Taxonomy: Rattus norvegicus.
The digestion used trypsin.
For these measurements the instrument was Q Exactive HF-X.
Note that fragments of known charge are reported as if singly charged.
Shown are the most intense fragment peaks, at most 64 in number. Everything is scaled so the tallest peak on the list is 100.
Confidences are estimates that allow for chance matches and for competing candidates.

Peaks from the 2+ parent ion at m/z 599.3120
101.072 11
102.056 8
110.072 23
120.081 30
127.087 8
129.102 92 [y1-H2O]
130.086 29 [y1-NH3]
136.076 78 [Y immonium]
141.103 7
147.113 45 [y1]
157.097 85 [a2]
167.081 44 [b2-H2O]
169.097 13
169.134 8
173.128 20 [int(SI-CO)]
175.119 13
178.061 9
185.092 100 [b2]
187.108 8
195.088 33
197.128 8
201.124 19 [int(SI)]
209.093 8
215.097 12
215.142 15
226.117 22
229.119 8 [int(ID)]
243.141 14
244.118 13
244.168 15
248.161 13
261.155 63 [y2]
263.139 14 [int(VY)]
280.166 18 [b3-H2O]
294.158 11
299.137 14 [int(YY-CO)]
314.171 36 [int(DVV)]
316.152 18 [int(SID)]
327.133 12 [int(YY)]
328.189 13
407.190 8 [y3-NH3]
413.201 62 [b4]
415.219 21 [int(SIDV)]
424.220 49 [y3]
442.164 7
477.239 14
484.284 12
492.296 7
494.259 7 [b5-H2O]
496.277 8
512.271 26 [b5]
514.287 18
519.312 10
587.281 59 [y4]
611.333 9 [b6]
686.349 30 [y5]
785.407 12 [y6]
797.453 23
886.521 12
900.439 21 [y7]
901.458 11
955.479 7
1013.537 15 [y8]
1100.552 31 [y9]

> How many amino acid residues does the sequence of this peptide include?
10 residues in total.

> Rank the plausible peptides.
* PSIDVVYYNK 0.90
* DVLVC(cam)VYTTK 0.05

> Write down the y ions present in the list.
y1, y2, y3, y4, y5, y6, y7, y8 and y9.

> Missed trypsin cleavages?
The peptide contains none.